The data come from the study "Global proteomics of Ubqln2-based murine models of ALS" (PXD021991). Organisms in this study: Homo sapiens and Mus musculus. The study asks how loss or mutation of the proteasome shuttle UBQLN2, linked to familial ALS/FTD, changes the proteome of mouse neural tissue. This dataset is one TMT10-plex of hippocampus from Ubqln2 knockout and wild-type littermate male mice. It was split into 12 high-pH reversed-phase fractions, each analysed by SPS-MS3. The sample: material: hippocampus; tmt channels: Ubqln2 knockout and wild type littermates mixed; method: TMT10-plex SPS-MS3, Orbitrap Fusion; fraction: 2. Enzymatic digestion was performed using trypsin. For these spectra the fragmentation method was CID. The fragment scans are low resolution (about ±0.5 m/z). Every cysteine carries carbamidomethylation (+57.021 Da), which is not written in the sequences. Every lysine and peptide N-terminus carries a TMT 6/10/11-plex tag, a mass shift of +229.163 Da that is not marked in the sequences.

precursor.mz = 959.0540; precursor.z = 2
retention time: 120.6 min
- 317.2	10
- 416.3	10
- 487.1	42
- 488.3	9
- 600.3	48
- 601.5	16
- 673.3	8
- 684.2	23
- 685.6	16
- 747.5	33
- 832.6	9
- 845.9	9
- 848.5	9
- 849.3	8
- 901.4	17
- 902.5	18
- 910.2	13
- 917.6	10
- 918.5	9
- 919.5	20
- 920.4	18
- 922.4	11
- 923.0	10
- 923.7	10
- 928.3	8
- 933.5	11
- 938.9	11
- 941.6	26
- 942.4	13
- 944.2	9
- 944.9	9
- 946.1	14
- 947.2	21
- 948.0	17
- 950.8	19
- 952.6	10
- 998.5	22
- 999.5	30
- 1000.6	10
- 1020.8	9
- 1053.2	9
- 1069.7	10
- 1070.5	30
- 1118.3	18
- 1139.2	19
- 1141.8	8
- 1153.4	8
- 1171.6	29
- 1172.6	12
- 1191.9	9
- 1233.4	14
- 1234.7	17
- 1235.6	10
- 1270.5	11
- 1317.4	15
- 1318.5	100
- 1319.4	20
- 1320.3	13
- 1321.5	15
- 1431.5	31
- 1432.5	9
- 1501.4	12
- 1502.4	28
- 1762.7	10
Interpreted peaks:
  684.2 y_6
  941.6 y_8
  998.5 y_9
  1069.7 y_10
  317.2 b_1
  416.3 b_2
  487.1 b_3
  600.3 b_4
  747.5 b_5
  848.5 b_6
  919.5 b_7
  1233.4 b_10
  901.4 b_7-H2O
  488.3 b_3 iso1
  601.5 b_4 iso1
Peptide: SVAIFTAGQESPIVLR - 0.99
Modifications: only the fixed ones
Molecular formula: C84[13C]4H146N21[15N]O25
Explained intensity: 28%
Bond coverage: 9 of 15
From protein: E3 ubiquitin-protein ligase UBR5 (Ubr5, Q80TP3)
Measured neutral mass: 1916.093 Da
Order taken from the database: Q9-E10, S11-R16